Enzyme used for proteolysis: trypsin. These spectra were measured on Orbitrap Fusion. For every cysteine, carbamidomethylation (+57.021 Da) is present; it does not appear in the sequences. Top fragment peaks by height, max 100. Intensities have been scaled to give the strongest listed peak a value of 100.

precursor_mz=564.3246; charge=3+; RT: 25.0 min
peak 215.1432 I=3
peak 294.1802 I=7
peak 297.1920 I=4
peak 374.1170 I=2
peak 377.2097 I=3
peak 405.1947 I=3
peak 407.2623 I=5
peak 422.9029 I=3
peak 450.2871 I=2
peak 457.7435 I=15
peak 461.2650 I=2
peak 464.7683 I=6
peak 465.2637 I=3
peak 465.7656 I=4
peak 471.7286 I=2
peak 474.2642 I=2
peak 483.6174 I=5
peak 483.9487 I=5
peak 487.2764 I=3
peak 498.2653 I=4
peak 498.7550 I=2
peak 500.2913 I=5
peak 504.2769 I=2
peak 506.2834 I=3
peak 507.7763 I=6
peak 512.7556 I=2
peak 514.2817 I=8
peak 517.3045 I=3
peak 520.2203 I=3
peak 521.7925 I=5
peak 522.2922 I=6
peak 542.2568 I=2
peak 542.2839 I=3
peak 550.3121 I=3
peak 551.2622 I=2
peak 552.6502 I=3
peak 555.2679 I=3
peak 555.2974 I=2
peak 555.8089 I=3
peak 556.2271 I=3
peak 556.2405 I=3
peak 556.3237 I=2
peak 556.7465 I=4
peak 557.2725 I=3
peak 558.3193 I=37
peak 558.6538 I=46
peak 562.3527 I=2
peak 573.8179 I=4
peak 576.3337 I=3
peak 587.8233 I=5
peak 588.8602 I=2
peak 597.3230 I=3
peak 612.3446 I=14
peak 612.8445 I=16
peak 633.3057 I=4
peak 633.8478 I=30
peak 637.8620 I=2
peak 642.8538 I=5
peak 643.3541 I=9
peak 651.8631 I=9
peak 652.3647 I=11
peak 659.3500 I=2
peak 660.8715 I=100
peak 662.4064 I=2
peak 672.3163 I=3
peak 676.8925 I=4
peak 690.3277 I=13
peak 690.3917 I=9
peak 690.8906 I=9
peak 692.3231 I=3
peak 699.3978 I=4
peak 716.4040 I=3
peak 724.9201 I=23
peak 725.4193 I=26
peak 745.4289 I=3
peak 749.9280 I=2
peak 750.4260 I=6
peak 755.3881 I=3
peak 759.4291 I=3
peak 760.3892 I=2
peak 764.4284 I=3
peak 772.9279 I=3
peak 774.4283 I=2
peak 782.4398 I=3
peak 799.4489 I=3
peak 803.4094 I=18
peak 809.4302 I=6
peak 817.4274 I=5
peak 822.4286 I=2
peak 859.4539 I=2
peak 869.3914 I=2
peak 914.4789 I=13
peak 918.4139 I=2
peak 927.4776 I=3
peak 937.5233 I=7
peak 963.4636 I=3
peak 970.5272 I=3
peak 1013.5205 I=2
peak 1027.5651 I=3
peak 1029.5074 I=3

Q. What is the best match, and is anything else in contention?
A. EIKPPRPLTHDLFK
Certainty: 99%

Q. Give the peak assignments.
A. 294.1802 y2, 407.2623 y3, 522.2922 y4, 659.3500 y5, 760.3892 y6, 970.5272 y8, 612.3446 y10++, 660.8715 y11++, 724.9201 y12++, 483.6174 y12+++, 642.8538 b11++, 699.3978 b12++, 772.9279 b13++, 504.2769 y4-H2O, 651.8631 y11-H2O++, 652.3647 y11-NH3++, 716.4040 y12-NH3++, 576.3337 b10-H2O++, 633.8478 b11-H2O++, 690.3917 b12-H2O++, 690.8906 b12-NH3++, 558.3193 prec-H2O+++, 558.6538 prec-NH3+++, 483.9487 y12+++ M+1, 612.8445 y10++ M+1, 725.4193 y12++ M+1